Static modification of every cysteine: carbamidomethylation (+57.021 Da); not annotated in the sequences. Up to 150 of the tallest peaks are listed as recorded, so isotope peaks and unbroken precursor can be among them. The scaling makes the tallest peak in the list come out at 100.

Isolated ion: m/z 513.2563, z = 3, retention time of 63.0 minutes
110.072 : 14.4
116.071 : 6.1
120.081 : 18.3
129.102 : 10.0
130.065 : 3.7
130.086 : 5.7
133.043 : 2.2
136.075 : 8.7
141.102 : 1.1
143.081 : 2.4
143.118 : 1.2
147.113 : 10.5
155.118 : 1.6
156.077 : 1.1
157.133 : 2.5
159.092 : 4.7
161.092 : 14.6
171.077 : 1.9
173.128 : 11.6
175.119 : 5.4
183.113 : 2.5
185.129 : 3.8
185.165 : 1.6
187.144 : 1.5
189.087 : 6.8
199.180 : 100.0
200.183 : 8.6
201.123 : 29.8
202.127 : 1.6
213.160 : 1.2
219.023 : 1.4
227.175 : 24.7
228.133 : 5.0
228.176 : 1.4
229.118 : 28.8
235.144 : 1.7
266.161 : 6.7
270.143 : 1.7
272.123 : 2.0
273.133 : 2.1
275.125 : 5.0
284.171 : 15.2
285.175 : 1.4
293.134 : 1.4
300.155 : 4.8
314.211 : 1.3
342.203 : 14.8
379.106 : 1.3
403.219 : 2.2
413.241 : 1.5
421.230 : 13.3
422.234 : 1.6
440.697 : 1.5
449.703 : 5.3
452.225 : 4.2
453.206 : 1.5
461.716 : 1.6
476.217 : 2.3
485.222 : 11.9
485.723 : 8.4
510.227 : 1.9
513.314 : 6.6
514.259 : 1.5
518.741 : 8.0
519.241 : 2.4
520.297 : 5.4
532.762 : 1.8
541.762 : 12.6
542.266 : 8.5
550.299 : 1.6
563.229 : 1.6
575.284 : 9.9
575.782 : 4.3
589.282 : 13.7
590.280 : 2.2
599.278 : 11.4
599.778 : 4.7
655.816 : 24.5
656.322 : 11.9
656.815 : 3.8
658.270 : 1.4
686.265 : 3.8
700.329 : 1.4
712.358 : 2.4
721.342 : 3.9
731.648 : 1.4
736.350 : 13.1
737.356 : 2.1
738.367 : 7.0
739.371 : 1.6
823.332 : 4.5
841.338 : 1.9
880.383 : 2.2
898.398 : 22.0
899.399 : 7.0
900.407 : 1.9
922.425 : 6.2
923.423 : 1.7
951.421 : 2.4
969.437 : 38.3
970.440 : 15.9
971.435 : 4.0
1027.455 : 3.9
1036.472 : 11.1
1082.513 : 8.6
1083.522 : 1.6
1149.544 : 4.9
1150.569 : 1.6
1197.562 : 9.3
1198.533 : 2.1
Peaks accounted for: 175.119 is y1; 452.225 is y3; 589.282 is y4; 736.350 is y5; 922.425 is y6; 461.716 is y6^2; 1036.472 is y7; 518.741 is y7^2; 1149.544 is y8; 575.284 is y8^2; 189.087 is b2; 453.206 is y6-NH3^2; 510.227 is y7-NH3^2; 171.077 is b2-H2O; 272.123 is b3-H2O; 161.092 is a2; 110.072 is immonium H; 120.081 is immonium F; 136.075 is immonium Y; 159.092 is immonium W; 519.241 is y7^2+i; 575.782 is y8^2+i; 590.280 is y4+i; 737.356 is y5+i; 923.423 is y6+i
Assignment: TSTVINWFHNYR
Probability correct: 0.99
Calculated monoisotopic mass: 1536.7474 Da | Error: -0.2 ppm | Intensity explained: 21% | Backbone bonds with an ion: 8 of 11 | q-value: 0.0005 | From protein: Homeobox protein cut-like 1 (Cux1, P53564) | Residues: 1280-1291 | Protein's organism: Mus musculus | Residues whose order the peaks leave open: T1-S2, T3-V4, N10-Y11

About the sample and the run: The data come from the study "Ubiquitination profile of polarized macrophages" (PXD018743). Material from Mus musculus was analysed. Recorded for this sample: material: macrophages; treatment: vehicle (PBS); extract: K-ε-GG ubiquitin remnant peptide enrichment. Digest: trypsin. Run on Q Exactive, fragmented with HCD.